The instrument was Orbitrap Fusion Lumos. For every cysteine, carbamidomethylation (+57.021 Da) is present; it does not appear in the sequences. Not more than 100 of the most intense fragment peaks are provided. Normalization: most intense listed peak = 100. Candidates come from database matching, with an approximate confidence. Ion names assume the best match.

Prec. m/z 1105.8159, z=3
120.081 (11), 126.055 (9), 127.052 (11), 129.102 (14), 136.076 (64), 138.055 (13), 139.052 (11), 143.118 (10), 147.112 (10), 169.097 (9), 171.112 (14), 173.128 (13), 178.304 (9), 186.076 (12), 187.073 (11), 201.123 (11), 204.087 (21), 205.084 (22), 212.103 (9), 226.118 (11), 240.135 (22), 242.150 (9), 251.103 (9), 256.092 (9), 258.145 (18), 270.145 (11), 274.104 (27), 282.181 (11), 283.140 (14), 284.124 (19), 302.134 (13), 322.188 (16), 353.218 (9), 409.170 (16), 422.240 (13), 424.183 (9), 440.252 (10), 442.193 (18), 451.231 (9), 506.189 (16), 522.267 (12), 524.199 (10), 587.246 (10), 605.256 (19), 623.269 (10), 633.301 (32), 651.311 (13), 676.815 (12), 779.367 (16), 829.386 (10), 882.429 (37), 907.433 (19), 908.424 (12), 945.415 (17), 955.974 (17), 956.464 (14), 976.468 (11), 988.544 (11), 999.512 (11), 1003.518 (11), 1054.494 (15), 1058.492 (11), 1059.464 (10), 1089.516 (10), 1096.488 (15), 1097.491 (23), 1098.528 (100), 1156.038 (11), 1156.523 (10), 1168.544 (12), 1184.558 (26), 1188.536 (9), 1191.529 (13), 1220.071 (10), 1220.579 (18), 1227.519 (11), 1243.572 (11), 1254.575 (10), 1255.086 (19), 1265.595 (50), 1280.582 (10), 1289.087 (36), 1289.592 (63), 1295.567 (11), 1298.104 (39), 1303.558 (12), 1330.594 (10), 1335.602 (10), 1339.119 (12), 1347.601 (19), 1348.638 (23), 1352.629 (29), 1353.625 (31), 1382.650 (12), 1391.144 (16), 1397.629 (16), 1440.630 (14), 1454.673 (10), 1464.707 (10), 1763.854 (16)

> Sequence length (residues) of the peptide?
It contains 29 residues.

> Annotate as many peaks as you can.
322.188 (y2 +FR); 451.231 (y3 +E); 226.118 (y3^2); 522.267 (y4 +A); 651.311 (y5 +E); 779.367 (y6 +Q); 907.433 (y7 +Q); 1054.494 (y8 +F); 1168.544 (y9 +N); 1265.595 (y10 +P); 633.301 (y10^2); 1352.629 (y11 +S); 676.815 (y11^2); 976.468 (y16^2); 1098.528 (y18^2 +PF); 1156.038 (y19^2 +D); 1184.558 (y20^2 +G); 1220.071 (y21^2 +A); 1303.558 (y22^2 +S[Phospho]); 274.104 (b3 +ASD); 524.199 (b5 +YS); 623.269 (b6 +V); 1335.602 (y11-NH3); 1089.516 (y18-H2O^2); 1254.575 (y22-H3PO4^2); 1298.104 (y23-H3PO4^2); 1391.144 (y25-H3PO4^2); 256.092 (b3-H2O); 506.189 (b5-H2O); 605.256 (b6-H2O); 212.103 (int(PN)); 242.150 (int(IQ)); 251.103 (int(YS)); 120.081 (Imm-F); 136.076 (Imm-Y); 908.424 (y7 isotope); 1156.523 (y19^2 isotope); 1220.579 (y21^2 isotope); 1255.086 (y22-H3PO4^2 isotope); 1353.625 (y11 isotope)

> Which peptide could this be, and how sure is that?
  ASDYSVSS[Phospho]AGDPFRSDIQSPNFQQEAEFR	95%

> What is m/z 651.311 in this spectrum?
The peak at m/z 651.311 belongs to y5, i.e. the last 5 residues (EAEFR), charge 1+.

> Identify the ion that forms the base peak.
The m/z 1098.528 peak is y18^2, meaning the last 18 residues (PFRSDIQSPNFQQEAEFR), charge 2+.

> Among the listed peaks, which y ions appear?
y2, y3, y4, y5, y6, y7, y8, y9, y10, y11, y16, y18, y19, y20, y21 and y22.